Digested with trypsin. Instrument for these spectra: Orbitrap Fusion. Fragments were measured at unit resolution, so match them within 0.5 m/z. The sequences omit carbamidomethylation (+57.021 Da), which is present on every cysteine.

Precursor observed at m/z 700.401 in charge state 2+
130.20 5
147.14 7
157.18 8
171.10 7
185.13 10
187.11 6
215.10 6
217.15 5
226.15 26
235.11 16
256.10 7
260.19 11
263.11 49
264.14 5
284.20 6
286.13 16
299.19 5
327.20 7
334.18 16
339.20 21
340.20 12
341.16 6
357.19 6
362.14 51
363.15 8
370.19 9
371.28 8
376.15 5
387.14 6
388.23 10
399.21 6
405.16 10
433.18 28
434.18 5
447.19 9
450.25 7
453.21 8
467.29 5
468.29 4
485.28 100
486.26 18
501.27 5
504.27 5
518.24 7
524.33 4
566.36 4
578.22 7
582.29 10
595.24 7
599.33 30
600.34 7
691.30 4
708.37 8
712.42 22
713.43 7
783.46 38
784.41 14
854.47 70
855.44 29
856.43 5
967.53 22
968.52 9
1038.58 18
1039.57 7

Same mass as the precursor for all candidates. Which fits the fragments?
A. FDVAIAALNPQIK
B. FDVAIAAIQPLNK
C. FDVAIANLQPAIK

Answer: A
b and y ions matched: 14 for A, 11 for B and 9 for C.

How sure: high, 99%
Assigned peaks: 485.28 y4; 854.47 y8; 362.14 b3; 263.11 b2; 783.46 y7; 599.33 y5; 855.44 y8 isotope; 433.18 b4; 712.42 y6; 967.53 y9; 486.26 y4 isotope; 1038.58 y10; 235.11 a2; 334.18 a3; 784.41 y7 isotope; 260.19 y2; 582.29 y5-NH3; 388.23 y3; 405.16 a4; 968.52 y9 isotope; 370.19 y3-H2O; 363.15 b3 isotope; 518.24 a5; 713.43 y6 isotope; 1039.57 y10 isotope; 600.34 y5 isotope; 147.14 y1; 467.29 y4-H2O; 434.18 b4 isotope